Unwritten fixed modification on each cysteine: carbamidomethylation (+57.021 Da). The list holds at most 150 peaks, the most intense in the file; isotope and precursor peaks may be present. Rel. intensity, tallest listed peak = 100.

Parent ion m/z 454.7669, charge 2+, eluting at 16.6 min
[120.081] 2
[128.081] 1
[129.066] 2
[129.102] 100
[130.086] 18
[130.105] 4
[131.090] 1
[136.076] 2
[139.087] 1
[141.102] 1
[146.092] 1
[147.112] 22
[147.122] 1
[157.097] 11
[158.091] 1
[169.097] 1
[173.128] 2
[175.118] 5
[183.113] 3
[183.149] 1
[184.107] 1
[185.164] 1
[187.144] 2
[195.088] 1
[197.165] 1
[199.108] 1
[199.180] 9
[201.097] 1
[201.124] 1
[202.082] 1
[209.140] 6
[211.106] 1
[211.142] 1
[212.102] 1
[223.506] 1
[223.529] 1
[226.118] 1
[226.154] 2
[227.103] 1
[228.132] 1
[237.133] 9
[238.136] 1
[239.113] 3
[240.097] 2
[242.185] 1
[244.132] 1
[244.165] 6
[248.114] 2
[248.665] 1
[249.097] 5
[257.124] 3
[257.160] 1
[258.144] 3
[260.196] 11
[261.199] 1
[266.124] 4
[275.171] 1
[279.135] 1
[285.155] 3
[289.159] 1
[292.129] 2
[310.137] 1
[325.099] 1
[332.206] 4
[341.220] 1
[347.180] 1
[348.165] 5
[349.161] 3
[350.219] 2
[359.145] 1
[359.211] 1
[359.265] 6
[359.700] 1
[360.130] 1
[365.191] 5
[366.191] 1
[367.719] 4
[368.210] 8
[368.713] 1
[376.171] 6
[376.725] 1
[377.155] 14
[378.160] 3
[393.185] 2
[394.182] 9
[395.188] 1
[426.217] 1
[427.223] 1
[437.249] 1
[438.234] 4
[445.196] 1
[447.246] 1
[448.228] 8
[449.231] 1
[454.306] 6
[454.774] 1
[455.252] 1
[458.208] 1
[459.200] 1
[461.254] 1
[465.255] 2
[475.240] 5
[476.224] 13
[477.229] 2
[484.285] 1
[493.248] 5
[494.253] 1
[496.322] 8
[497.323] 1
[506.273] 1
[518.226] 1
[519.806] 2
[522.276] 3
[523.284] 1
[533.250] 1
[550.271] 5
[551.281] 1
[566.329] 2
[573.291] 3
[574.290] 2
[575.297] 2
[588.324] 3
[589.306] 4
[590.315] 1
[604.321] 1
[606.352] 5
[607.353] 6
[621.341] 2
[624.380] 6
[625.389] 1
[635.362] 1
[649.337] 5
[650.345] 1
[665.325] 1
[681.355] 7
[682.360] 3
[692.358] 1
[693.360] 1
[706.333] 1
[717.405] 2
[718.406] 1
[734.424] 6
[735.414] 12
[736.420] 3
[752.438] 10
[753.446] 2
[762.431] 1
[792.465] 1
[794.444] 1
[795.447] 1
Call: GVQQHVLK
Posterior probability: 0.99
Could also be: nothing close
Molecular formula: C40H69N13O11 | Monoisotopic mass: 907.5240 Da | Precursor mass error: -5.2 ppm | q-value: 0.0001 | Protein: Ras GTPase-activating protein 1 (Rasa1, E9PYG6) | Organism: Mus musculus | Precursor neutral mass: 907.519 Da | Stretches of unproven order: G1-V2
Marked peaks: 129.102 (a2), 130.086 (y1-NH3), 130.105 (a2 13C), 131.090 (y1-NH3 13C), 139.087 (b2-H2O), 147.112 (y1), 157.097 (b2), 209.140 (int. HV-CO), 228.132 (int. VQ), 237.133 (int. HV), 238.136 (int. HV 13C), 242.185 (y2-H2O), 248.665 (y4++), 257.124 (int. QQ), 257.160 (a3), 260.196 (y2), 261.199 (y2 13C), 266.124 (int. QH), 285.155 (b3), 350.219 (int. HVL), 359.265 (y3), 365.191 (int. QHV), 366.191 (int. QHV 13C), 368.210 (y6-NH3++), 368.713 (y6-NH3++ 13C), 376.725 (y6++), 394.182 (int. QQH), 395.188 (int. QQH 13C), 493.248 (int. VQQH), 494.253 (int. VQQH 13C), 496.322 (y4), 497.323 (y4 13C), 522.276 (a5), 523.284 (a5 13C), 533.250 (b5-NH3), 550.271 (b5), 607.353 (y5-NH3), 621.341 (a6), 624.380 (y5), 649.337 (b6), 650.345 (b6 13C), 735.414 (y6-NH3), 736.420 (y6-NH3 13C), 752.438 (y6), 753.446 (y6 13C)

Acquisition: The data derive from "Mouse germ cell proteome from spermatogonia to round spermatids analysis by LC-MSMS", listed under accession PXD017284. The sample under study is from Mus musculus. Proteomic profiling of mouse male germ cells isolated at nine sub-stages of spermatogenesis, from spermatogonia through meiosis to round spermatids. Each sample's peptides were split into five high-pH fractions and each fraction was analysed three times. Sample details: material: male germ cells; fraction: fraction 3. Digestion: trypsin. Fragmentation was carried out by HCD, with Q Exactive HF as the instrument.